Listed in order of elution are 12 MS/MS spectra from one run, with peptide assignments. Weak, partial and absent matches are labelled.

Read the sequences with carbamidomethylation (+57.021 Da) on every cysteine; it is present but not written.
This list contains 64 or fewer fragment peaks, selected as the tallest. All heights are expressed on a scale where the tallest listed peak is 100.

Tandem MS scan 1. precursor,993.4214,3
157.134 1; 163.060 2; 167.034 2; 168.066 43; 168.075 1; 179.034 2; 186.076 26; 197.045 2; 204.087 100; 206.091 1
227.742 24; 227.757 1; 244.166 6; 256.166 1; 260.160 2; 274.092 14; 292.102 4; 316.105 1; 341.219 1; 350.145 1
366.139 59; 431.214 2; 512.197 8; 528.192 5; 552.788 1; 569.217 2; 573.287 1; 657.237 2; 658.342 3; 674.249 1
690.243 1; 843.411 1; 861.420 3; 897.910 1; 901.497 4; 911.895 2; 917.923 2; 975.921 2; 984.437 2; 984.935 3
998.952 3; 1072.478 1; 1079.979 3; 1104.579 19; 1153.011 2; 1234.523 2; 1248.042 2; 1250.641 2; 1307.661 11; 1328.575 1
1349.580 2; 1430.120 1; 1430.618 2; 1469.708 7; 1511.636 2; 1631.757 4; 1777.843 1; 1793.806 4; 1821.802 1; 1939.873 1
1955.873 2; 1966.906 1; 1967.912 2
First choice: LNLTTDPK, glycosylated (about 2077 Da of glycan, composition uncertain) [90%]
Matched peaks:
y2 +PK: 244.166
b3 +LNL: 341.219
b6 +TTD: 658.342
oxonium HexNAc-2H2O: 168.066
oxonium HexNAc-H2O: 186.076
oxonium HexNAc: 204.087
oxonium HexHexNAc: 366.139
oxonium HexHexNAcFuc: 512.197
oxonium Hex2HexNAc: 528.192
Y1 2+: 552.788
Y0: 901.497
Y1: 1104.579
Y1+Fuc: 1250.641
Y2: 1307.661
Y3: 1469.708
Y4: 1631.757
Y5: 1793.806
internal-LTTD: 431.214

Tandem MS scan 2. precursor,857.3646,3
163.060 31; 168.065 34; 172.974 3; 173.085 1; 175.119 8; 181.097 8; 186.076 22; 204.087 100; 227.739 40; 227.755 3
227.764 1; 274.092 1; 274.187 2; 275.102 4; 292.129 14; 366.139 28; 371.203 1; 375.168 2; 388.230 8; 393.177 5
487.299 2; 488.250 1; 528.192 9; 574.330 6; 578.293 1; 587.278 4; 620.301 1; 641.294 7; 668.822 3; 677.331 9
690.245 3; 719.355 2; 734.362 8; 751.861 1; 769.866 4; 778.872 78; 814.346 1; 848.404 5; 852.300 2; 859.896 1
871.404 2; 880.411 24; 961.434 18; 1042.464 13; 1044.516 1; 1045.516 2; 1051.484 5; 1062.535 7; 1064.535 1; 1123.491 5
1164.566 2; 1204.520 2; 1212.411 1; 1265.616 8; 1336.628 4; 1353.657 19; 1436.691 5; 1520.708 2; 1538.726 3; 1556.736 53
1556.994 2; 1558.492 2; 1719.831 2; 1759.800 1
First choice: YQTLN[+1216.4229]CSVNVR [90%]
Matched peaks:
y1 +R: 175.119
y2 +V: 274.187
y3 +N: 388.230
y4 +V: 487.299
y5 +S: 574.330
y6 +C: 734.362
y7 +N: 848.404
y9 +TL: 1062.535
b2 +YQ: 292.129
b3 +T: 393.177
b5 +LN: 620.301
y3-NH3: 371.203
y9-H2O: 1044.516
y9-NH3: 1045.516
b2-NH3: 275.102
b3-H2O: 375.168
b4-H2O: 488.250
oxonium HexNAc-2H2O: 168.065
oxonium HexNAc-H2O: 186.076
oxonium HexNAc: 204.087
oxonium HexHexNAc: 366.139
oxonium Hex2HexNAc: 528.192
Y3 3+: 641.294
Y0 2+: 677.331
Y1 2+: 778.872
Y2 2+: 880.411
Y3 2+: 961.434
Y4 2+: 1042.464
Y5 2+: 1123.491
Y0: 1353.657
Y1: 1556.736
Y2: 1759.800

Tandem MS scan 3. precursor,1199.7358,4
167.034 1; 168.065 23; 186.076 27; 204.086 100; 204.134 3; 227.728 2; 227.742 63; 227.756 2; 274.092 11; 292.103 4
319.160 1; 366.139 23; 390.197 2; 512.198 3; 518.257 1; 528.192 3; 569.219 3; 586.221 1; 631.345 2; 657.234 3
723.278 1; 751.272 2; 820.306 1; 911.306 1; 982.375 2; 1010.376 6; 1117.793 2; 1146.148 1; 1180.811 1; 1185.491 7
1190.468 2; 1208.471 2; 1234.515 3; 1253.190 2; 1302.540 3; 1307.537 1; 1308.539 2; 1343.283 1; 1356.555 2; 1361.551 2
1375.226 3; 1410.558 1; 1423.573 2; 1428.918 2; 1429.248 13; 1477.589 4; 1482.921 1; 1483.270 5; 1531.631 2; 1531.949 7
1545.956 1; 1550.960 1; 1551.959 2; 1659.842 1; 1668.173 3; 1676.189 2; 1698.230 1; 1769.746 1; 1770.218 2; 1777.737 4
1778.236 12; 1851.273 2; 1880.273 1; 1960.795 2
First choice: MGCQHHCVPTPSGPTCYCNNSFQLQADGK, glycosylated (about 1445 Da of glycan, composition uncertain) [90%]
Matched peaks:
y2 +GK: 204.134
y3 +D: 319.160
y4 +A: 390.197
y5 +Q: 518.257
y6 +L: 631.345
b6: 751.272
b7 +C: 911.306
b8 +V: 1010.376
b10 +PT: 1208.471
b10-H2O: 1190.468
a6: 723.278
a8: 982.375
oxonium HexNAc-2H2O: 168.065
oxonium HexNAc-H2O: 186.076
oxonium HexNAc: 204.086
oxonium HexHexNAc: 366.139
oxonium HexHexNAcFuc: 512.198
oxonium Hex2HexNAc: 528.192
Y0 3+: 1117.793
Y1 3+: 1185.491
Y2 3+: 1253.190
Y0 2+: 1676.189
Y1 2+: 1777.737
Y1 2+ isotope: 1778.236

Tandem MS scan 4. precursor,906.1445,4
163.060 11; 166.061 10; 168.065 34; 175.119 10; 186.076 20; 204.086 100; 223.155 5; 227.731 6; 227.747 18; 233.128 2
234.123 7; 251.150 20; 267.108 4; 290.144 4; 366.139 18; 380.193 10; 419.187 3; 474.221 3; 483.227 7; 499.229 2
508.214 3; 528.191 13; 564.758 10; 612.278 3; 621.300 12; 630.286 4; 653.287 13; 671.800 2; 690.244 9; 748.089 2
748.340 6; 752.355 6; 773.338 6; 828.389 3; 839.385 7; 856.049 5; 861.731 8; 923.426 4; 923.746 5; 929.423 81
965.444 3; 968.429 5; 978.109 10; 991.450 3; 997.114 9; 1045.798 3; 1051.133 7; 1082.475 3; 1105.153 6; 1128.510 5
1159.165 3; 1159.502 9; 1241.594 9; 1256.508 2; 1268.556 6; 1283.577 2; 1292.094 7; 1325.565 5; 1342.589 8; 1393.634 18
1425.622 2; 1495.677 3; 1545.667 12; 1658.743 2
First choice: IHESYPTHYLPYN[+1038.3751]ESVSFEDR [90%]
Matched peaks:
y1 +R: 175.119
y2 +D: 290.144
y3 +E: 419.187
y5 +SF: 653.287
y6 +V: 752.355
y7 +S: 839.385
y8 +E: 968.429
y9 +N: 1082.475
y11 +PY: 1342.589
y11 2+: 671.800
b2 +IH: 251.150
b3 +E: 380.193
b5 +SY: 630.286
b7 +PT: 828.389
b8 +H: 965.444
b8 2+: 483.227
b9 +Y: 1128.510
b9 2+: 564.758
b10 +L: 1241.594
b10 2+: 621.300
y11-NH3: 1325.565
b5-H2O: 612.278
b8-H2O 2+: 474.221
a2: 223.155
oxonium HexNAc-2H2O: 168.065
oxonium HexNAc-H2O: 186.076
oxonium HexNAc: 204.086
oxonium HexHexNAc: 366.139
oxonium Hex2HexNAc: 528.191
Y2 4+: 748.089
Y0 3+: 861.731
Y1 3+: 929.423
Y1+Fuc 3+: 978.109
Y2 3+: 997.114
Y2+Fuc 3+: 1045.798
Y3 3+: 1051.133
Y4 3+: 1105.153
Y5 3+: 1159.165
Y0 2+: 1292.094
Y1 2+: 1393.634
internal-HE: 267.108
internal-YPTH: 499.229
Y2 4+ isotope: 748.340
Y5 3+ isotope: 1159.502

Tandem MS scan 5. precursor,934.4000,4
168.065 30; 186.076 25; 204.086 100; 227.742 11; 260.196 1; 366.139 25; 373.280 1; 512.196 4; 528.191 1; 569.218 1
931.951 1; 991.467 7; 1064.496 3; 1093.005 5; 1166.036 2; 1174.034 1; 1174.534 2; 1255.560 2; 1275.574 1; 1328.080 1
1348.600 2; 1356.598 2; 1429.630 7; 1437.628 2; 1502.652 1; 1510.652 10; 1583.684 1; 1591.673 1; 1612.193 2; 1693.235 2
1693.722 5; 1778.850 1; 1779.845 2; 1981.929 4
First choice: no peptide assigned

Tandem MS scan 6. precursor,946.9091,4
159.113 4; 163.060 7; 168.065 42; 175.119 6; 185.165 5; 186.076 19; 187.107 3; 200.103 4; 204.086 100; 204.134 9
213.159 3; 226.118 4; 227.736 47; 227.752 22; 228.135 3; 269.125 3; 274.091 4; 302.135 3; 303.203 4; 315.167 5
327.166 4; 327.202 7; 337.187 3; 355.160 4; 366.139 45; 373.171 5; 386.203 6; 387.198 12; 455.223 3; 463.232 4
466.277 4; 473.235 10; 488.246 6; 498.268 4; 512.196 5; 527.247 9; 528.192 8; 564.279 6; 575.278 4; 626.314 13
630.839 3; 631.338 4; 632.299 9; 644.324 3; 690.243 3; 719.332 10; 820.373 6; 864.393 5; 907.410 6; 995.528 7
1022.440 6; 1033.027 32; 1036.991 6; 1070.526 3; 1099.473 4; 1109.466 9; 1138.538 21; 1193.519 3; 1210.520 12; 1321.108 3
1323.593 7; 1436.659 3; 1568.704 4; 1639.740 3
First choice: VINFYAGANQSMNVTCVGK plus an N-glycan near 1712 Da; its composition is open [90%]
Matched peaks:
y2 +GK: 204.134
y3 +V: 303.203
y4 +C: 463.232
y5 +T: 564.279
y14: 1436.659
b2 +VI: 213.159
b3 +N: 327.202
y2-NH3: 187.107
a2: 185.165
oxonium HexNAc-2H2O: 168.065
oxonium HexNAc-H2O: 186.076
oxonium HexNAc: 204.086
oxonium HexHexNAc: 366.139
oxonium HexHexNAcFuc: 512.196
oxonium Hex2HexNAc: 528.192
Y0 2+: 1036.991
Y1 2+: 1138.538
Y3 2+: 1321.108
internal-AGA: 200.103
internal-IN: 228.135
internal-NVT: 315.167

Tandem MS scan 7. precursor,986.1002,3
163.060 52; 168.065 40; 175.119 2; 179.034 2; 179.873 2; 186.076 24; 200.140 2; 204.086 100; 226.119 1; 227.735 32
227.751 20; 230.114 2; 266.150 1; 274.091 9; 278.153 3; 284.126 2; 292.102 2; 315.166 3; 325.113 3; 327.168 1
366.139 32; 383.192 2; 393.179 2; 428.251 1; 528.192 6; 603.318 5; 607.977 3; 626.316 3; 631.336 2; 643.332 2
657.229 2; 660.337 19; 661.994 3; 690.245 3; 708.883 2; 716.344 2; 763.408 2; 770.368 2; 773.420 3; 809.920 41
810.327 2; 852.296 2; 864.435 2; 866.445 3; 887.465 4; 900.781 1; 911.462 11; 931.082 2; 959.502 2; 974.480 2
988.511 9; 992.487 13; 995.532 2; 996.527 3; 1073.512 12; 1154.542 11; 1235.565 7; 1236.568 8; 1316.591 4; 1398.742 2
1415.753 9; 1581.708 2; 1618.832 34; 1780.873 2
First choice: LSNITNIGPLDMK with an N-glycan of about 1541 Da, composition not settled [90%]
Matched peaks:
y2 +MK: 278.153
y3 +D: 393.179
y5 +PL: 603.318
y6 +G: 660.337
y7 +I: 773.420
y8 +N: 887.465
y9 +T: 988.511
b3 +LSN: 315.166
b4 +I: 428.251
b6-NH3: 626.316
oxonium HexNAc-2H2O: 168.065
oxonium HexNAc-H2O: 186.076
oxonium HexNAc: 204.086
oxonium HexHexNAc: 366.139
oxonium Hex2HexNAc: 528.192
Y2 3+: 607.977
Y3 3+: 661.994
Y1 2+: 809.920
Y2 2+: 911.462
Y3 2+: 992.487
Y4 2+: 1073.512
Y5 2+: 1154.542
Y0: 1415.753
Y1: 1618.832
internal-GPLD: 383.192

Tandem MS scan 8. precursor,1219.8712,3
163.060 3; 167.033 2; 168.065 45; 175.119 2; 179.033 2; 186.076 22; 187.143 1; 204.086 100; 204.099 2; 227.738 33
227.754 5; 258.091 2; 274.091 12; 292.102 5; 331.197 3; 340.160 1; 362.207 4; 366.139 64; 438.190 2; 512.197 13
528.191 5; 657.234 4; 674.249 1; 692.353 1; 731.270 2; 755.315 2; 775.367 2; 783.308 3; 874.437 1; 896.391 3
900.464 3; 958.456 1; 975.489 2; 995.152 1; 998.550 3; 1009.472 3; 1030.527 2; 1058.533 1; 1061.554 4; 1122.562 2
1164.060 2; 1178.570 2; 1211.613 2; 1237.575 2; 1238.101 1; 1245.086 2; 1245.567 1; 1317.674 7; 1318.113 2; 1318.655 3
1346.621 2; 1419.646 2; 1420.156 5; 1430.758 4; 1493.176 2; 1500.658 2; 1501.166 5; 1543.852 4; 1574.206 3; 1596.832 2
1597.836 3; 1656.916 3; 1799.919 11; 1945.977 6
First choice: TLFLFPN[+2059.7349]QTGFPSK at M+1 [90%]
Matched peaks:
y3 +PSK: 331.197
y9: 975.489
y10 +F: 1122.562
b3 +TLF: 362.207
y9-NH3: 958.456
a2: 187.143
oxonium HexNAc-2H2O: 168.065
oxonium HexNAc-H2O: 186.076
oxonium HexNAc: 204.086
oxonium NeuAc-H2O: 274.091
oxonium NeuAc: 292.102
oxonium HexHexNAc: 366.139
oxonium HexHexNAcFuc: 512.197
oxonium Hex2HexNAc: 528.191
oxonium HexHexNAcNeuAc: 657.234
Y1 2+: 900.464
Y4 2+: 1164.060
Y5 2+: 1245.086
Y0: 1596.832
Y1: 1799.919
Y1+Fuc: 1945.977
internal-PNQ: 340.160
Y0 isotope: 1597.836

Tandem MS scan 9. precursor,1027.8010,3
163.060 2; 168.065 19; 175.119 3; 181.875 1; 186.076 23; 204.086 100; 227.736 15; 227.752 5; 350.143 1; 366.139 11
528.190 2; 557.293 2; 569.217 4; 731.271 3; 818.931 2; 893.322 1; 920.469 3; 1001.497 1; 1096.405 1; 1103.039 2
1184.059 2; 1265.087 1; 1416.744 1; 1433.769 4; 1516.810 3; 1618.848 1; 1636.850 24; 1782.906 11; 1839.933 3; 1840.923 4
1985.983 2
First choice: unassigned

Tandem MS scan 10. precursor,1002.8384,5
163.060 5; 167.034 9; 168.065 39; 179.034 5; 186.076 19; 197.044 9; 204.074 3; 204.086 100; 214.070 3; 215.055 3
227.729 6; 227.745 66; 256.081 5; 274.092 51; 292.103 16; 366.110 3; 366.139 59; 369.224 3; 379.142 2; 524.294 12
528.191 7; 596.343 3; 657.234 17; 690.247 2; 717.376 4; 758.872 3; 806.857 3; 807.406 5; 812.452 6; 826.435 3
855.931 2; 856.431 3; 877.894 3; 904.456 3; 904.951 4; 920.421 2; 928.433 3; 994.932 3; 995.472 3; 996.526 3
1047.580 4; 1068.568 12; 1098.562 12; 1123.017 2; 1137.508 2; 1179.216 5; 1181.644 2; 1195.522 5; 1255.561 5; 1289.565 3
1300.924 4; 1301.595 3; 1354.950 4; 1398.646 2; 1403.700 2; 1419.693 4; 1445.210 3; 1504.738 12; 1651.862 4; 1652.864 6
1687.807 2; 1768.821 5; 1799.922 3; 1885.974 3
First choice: CFANTVN[+2204.7724]LSFPSAQSLPASDTHLTVK [90%]
Matched peaks:
y10: 1068.568
y11 +L: 1181.644
y16: 1651.862
y16 2+: 826.435
y18 +SF: 1885.974
b3 +CFA: 379.142
b8: 920.421
b10-NH3: 1137.508
oxonium HexNAc-2H2O: 168.065
oxonium HexNAc-H2O: 186.076
oxonium HexNAc: 204.086
oxonium NeuAc-H2O: 274.092
oxonium NeuAc: 292.103
oxonium HexHexNAc: 366.139
oxonium Hex2HexNAc: 528.191
oxonium HexHexNAcNeuAc: 657.234
Y4 3+: 1179.216
Y1 2+: 1504.738
y16 isotope: 1652.864

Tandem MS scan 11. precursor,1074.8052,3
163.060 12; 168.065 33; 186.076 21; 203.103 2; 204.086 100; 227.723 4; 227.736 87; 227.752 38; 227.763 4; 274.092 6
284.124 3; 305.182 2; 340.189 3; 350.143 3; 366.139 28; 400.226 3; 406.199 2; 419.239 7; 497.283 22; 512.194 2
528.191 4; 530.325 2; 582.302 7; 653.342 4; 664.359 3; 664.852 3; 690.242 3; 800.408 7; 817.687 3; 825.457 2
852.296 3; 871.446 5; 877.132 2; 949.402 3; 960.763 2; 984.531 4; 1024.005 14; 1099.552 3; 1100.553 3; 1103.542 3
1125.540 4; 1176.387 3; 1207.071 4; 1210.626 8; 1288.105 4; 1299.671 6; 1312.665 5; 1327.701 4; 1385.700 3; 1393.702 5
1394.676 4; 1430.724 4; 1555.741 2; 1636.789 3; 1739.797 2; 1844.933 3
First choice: TESNLSIDIAFAYPFR with an N-glycan of about 1378 Da, composition not settled [90%]
Matched peaks:
y3 +PFR: 419.239
y4 +Y: 582.302
y5 +A: 653.342
y6 +F: 800.408
y7 +A: 871.446
y8 +I: 984.531
y9 +D: 1099.552
y11 +SI: 1299.671
a2: 203.103
oxonium HexNAc-2H2O: 168.065
oxonium HexNAc-H2O: 186.076
oxonium HexNAc: 204.086
oxonium HexHexNAc: 366.139
oxonium Hex2HexNAc: 528.191
Y1 2+: 1024.005
Y2 2+: 1125.540
y9 isotope: 1100.553

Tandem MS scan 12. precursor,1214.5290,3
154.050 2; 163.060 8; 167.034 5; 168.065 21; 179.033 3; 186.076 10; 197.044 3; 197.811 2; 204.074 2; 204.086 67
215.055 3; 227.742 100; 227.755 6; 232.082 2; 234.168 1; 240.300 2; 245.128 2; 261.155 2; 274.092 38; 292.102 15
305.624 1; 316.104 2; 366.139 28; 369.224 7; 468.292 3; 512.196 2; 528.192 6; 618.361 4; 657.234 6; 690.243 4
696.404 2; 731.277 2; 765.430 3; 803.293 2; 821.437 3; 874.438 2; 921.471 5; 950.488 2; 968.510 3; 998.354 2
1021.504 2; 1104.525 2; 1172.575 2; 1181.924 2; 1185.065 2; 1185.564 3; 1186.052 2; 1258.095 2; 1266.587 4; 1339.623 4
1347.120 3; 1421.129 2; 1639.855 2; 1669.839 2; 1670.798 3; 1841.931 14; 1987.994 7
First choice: MTQESALIFPFLNK with an N-glycan of about 2003 Da, composition not settled [90%]
Matched peaks:
y2 +NK: 261.155
y5 +PFL: 618.361
y6 +F: 765.430
b8: 874.438
b9 +F: 1021.504
oxonium HexNAc-2H2O: 168.065
oxonium HexNAc-H2O: 186.076
oxonium HexNAc: 204.086
oxonium NeuAc-H2O: 274.092
oxonium NeuAc: 292.102
oxonium HexHexNAc: 366.139
oxonium HexHexNAcFuc: 512.196
oxonium Hex2HexNAc: 528.192
oxonium HexHexNAcNeuAc: 657.234
Y1 2+: 921.471
Y4 2+: 1185.065
Y1: 1841.931
Y1+Fuc: 1987.994
internal-FP: 245.128
Y4 2+ isotope: 1185.564

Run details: The sample was digested using trypsin. Fragmentation | HCD.